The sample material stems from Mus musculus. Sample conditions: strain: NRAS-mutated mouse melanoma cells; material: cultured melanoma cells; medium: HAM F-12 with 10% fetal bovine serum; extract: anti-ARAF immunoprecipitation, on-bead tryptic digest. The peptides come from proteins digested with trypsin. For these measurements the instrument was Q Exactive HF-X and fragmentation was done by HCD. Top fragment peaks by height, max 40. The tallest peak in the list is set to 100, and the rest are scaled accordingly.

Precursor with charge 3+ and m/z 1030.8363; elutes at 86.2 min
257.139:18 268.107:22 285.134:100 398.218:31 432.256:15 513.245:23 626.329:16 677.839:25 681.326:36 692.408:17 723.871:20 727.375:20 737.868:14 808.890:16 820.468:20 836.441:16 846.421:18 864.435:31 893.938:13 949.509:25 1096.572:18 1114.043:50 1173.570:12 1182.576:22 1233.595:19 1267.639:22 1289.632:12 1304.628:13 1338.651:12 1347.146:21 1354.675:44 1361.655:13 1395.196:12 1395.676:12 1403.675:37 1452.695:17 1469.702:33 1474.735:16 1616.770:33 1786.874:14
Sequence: FHLDLTHPVEDGIFDSGNFEQFLREK
Assignment confidence: very high
Runners-up: none in contention
Formula: C141H204N36O43 | Calculated mass: 3089.4883 Da | Mass error: -0.4 ppm | Intensity explained: 88% | Cleavages seen: 17 of 25 | Taxon: Mus musculus | Measured neutral mass: 3089.487 Da | Order not fixed by the main ion series: F1-H2, P8-D11, G17-N18, F22-L23, R24-K26
Assignments: 432.256 -> y3, 692.408 -> y5, 820.468 -> y6, 949.509 -> y7, 1096.572 -> y8, 1267.639 -> y10, 1354.675 -> y11, 677.839 -> y11^2, 1469.702 -> y12, 1616.770 -> y13, 808.890 -> y13^2, 1786.874 -> y15, 893.938 -> y15^2, 1114.043 -> y19^2, 1182.576 -> y20^2, 1289.632 -> y22^2, 1347.146 -> y23^2, 1403.675 -> y24^2, 285.134 -> b2, 398.218 -> b3, 513.245 -> b4, 626.329 -> b5, 727.375 -> b6, 864.435 -> b7, 1304.628 -> b11, 1361.655 -> b12, 681.326 -> b12^2, 1474.735 -> b13, 737.868 -> b13^2, 1173.570 -> y20-H2O^2, 846.421 -> b7-H2O, 257.139 -> a2, 836.441 -> a7